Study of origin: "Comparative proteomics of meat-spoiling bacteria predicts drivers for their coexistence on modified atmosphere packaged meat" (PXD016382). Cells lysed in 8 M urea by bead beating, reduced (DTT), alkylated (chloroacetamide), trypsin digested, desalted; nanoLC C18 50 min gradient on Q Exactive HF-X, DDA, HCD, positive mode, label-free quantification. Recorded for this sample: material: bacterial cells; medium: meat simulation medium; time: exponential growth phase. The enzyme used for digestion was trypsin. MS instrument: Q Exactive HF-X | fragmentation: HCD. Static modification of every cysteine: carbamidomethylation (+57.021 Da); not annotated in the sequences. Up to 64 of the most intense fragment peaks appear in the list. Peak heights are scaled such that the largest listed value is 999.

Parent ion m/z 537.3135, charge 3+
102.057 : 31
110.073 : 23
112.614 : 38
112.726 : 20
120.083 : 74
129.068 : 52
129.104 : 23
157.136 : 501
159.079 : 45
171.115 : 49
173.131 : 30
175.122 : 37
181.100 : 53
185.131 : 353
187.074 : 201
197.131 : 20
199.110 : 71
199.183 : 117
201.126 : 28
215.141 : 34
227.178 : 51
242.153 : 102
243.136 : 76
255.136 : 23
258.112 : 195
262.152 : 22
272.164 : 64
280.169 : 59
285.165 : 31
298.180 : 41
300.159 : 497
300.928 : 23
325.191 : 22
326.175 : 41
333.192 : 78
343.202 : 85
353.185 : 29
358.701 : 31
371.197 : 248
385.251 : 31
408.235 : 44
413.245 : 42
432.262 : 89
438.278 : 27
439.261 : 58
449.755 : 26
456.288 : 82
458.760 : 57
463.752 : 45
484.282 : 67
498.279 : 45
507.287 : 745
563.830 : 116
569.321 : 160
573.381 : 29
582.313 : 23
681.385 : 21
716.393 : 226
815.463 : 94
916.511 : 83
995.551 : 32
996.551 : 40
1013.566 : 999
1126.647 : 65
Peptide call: IAGELLPTVFHVASR
Match confidence: firm, 99%
Molecular formula: C74H120N20O20; Calculated mass: 1608.8988 Da; Mass error: +12.3 ppm; Explained intensity: 93%; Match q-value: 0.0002; Neutral mass: 1608.919 Da; Residues whose order the peaks leave open: I1-A2
Ions assigned: 102.057 (imm(E)), 110.073 (imm(H)), 120.083 (imm(F)), 129.068 (int. AG), 157.136 (a2), 159.079 (int. AS), 171.115 (int. VA), 173.131 (int. TV-28), 175.122 (y1), 181.100 (int. PT-18), 185.131 (b2), 187.074 (int. GE), 199.110 (int. PT), 199.183 (int. LL-28), 201.126 (int. TV), 215.141 (int. EL-28), 227.178 (int. LL), 242.153 (b3), 243.136 (int. EL), 258.112 (int. AGE), 262.152 (y2), 280.169 (int. PTV-18), 285.165 (y5^2), 298.180 (int. PTV), 300.159 (int. GEL), 333.192 (y3), 343.202 (a4), 353.185 (b4-18), 358.701 (y6^2), 371.197 (b4), 408.235 (y7^2), 413.245 (int. GELL), 432.262 (y4), 449.755 (y8-18^2), 456.288 (a5), 458.760 (y8^2), 484.282 (b5), 498.279 (y9-18^2), 507.287 (y9^2), 563.830 (y10^2), 569.321 (y5), 582.313 (int. PTVFH), 681.385 (int. PTVFHV), 716.393 (y6), 815.463 (y7), 916.511 (y8), 995.551 (y9-18), 1013.566 (y9), 1126.647 (y10)